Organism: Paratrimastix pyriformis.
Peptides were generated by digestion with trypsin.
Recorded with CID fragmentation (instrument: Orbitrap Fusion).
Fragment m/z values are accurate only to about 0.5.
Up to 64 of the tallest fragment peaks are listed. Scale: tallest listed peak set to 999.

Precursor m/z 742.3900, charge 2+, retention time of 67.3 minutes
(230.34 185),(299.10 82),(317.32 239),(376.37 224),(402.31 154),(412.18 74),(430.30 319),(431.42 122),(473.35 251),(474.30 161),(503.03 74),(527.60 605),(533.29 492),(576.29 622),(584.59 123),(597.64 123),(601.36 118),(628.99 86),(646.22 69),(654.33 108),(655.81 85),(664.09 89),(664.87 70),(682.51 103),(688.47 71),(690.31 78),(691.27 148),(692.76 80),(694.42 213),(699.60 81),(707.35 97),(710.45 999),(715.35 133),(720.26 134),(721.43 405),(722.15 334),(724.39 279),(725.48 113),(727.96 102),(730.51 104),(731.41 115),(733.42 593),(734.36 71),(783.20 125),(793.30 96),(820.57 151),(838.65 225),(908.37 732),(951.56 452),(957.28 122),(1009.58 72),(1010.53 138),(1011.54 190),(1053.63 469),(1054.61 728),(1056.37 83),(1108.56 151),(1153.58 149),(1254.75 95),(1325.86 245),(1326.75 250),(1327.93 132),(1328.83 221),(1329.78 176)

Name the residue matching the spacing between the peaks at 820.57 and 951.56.
The residue mass of methionine (M) is 131.04, which matches the gap of 130.99.

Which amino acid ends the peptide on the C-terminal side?
Residue: lysine (K).

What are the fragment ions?
376.37 = y1, 576.29 = y3, 820.57 = y5, 951.56 = y6, 1153.58 = y8, 533.29 = b3, 793.30 = b5, 908.37 = b6, 1009.58 = b7, 1108.56 = b8, 646.22 = b4-H2O, 733.42 = p-H2O++

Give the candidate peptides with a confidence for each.
1. [TMT6plex]-TSDMEDTVK[TMT6plex] (prob. 99%)

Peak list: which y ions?
y1, y3, y5, y6 and y8.